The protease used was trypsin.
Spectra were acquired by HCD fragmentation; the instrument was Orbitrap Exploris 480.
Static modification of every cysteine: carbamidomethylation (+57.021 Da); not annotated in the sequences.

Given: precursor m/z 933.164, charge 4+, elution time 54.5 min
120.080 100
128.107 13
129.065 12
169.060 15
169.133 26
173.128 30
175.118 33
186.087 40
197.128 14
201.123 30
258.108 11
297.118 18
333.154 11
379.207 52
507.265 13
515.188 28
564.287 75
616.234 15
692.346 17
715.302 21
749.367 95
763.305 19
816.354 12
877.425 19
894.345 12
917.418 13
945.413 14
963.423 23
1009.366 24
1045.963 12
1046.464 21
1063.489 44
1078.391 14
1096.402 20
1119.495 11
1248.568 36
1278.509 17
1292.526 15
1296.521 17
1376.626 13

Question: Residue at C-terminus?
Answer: R = arginine.

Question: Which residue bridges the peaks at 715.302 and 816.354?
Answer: Here the gap is 101.052, a match for threonine (T) with its residue mass of 101.048.

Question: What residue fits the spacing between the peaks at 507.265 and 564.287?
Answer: Gap 57.022: glycine (G), residue mass 57.021.

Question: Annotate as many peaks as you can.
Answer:
175.118: y1 +R
379.207: y3 +GF
507.265: y4 +Q
564.287: y5 +G
692.346: y6 +Q
749.367: y7 +G
877.425: y8 +Q
1063.489: y10 +EG
1248.568: y12 +GQ
1376.626: y13 +Q
1045.963: y20++
1119.495: y21++ +F
201.123: b2 +VT
715.302: b7
816.354: b8 +T
963.423: b9 +F
1296.521: b12 +MDS
917.418: y9-NH3
1046.464: y10-NH3
945.413: b9-H2O
1278.509: b12-H2O
173.128: a2
169.133: int PV-CO
186.087: int GQ
197.128: int PV
258.108: int QE
333.154: int FGQ
515.188: int PGCAE
616.234: int PGCAET
120.080: Imm-F

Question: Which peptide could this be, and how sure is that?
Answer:
#1 VTPGCAETFMDSPVFGQGQSQEQGQEGQGQGQGFR, almost certain, 99%

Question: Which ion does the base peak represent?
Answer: The peak at m/z 120.080 is assigned to Imm-F, which represents the immonium ion of phenylalanine.

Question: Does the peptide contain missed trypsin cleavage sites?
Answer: There are none.

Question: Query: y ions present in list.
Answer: y1, y3, y4, y5, y6, y7, y8, y10, y12, y13, y20 and y21.

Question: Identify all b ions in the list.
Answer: b2, b7, b8, b9 and b12.